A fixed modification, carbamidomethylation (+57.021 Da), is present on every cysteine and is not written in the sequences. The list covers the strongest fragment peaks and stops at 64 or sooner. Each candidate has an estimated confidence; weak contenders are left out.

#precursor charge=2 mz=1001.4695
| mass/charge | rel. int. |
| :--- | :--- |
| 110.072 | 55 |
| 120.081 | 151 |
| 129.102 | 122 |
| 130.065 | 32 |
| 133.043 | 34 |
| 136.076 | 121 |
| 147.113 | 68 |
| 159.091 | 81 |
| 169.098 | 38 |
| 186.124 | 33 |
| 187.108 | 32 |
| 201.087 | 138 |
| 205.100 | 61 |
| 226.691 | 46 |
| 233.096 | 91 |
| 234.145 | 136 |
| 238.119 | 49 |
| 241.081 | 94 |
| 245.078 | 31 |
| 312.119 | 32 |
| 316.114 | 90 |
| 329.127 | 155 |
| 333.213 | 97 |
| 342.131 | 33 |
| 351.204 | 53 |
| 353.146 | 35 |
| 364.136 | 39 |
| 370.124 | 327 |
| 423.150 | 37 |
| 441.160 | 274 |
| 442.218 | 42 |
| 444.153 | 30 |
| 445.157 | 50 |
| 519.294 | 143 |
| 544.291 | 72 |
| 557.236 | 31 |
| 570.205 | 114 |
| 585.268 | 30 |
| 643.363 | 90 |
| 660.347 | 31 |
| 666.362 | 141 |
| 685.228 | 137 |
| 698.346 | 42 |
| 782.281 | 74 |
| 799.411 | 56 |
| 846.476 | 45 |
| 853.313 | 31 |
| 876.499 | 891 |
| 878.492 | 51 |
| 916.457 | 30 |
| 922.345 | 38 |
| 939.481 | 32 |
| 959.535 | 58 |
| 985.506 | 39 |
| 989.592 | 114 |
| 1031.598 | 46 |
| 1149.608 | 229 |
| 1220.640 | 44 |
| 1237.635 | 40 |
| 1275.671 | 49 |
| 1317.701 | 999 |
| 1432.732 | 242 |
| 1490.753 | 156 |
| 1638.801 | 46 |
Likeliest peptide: [-17.0265]-QEEAEDPACIPIFWVSK, very high, 99%
Modifications: cyclisation to pyroglutamate on the N-terminus; Calculated mass: 2000.9190 Da; Intensity explained: 78%; Backbone bonds with an ion: 14 of 16; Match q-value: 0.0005; Protein match: Serine/threonine-protein kinase PLK1 (PLK1, P53350); Protein positions: 397-413; Organism: Homo sapiens; Observed mass: 2000.924 Da; Residues whose order the peaks leave open: Q1-E2, P11-I12
Fragment assignments:
imm F	120.081
y_1-H2O	129.102
imm C(cam)	133.043
y_1	147.113
imm W	159.091
int PA	169.098
int VS	187.108
int EA	201.087
y_2	234.145
b_2	241.081
int ED	245.078
int AED	316.114
int PAC	329.127
y_3	333.213
a_3	342.131
b_3	370.124
b_4-H2O	423.150
b_4	441.160
int DPAC	444.153
int EAED	445.157
y_4	519.294
int PIFW	544.291
b_5	570.205
int PIFWV	643.363
y_5	666.362
b_6	685.228
b_7	782.281
b_8	853.313
y_7	876.499
y_8	989.592
y_9	1149.608
y_10	1220.640
y_11	1317.701
y_12	1432.732

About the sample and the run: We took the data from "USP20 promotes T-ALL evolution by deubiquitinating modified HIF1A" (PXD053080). This one is from Homo sapiens. Sample conditions: material: cell lysate immunoprecipitate; genotype: USP20-Flag overexpression; treatment: anti-Flag (USP20-Flag) pull-down. Protease for the digest: trypsin. MS instrument: Orbitrap Exploris 480. Processing: isotope clusters collapsed and converted to charge 1; other peaks left as measured.